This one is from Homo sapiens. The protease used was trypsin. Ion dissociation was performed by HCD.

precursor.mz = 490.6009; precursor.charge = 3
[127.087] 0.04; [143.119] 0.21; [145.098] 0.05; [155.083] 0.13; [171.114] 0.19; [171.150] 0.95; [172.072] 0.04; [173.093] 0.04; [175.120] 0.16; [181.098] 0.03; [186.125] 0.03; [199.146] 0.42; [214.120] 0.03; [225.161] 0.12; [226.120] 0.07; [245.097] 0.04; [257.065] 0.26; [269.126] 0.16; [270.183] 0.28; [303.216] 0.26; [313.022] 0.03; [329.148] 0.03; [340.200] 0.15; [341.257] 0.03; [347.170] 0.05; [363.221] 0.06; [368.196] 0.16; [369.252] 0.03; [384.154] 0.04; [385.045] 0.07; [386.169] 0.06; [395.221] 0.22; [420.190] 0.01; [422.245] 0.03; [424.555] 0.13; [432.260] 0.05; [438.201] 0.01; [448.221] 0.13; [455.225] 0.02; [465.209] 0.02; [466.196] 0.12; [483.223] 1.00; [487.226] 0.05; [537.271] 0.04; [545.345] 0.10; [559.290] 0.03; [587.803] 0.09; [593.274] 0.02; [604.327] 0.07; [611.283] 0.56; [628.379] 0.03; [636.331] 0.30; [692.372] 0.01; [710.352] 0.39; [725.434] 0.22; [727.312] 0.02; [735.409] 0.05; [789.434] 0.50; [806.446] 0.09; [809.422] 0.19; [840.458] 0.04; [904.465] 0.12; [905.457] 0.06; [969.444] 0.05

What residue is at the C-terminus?
Arginine, symbol R.

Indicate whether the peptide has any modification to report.
Yes. To report: oxidation on M9.

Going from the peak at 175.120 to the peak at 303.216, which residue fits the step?
Gap of 128.096 observed, consistent with residue mass 128.095 for lysine (K).

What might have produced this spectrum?
- VVPGNVDPM(+15.99)LEKR (99%)

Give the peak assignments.
a2+ (171.150), y1+ (175.120), b2+ (199.146), int(PGN) (269.126), y2+ (303.216), int(NVD) (329.148), y6-CH4SO++ (363.221), int(VPGN) (368.196), int(GNVD) (386.169), y6++ (395.221), y11+++ (424.555), y3+ (432.260), int(PGNVD) (483.223), int(PM(+15.99)LE) (487.226), y4+ (545.345), y9++ (559.290), y10++ (587.803), y11-CH4SO++ (604.327), y5-CH4SO+ (628.379), y11++ (636.331), y6-CH4SO+ (725.434), y6+ (789.434), y7-CH4SO+ (840.458), y7+ (904.465)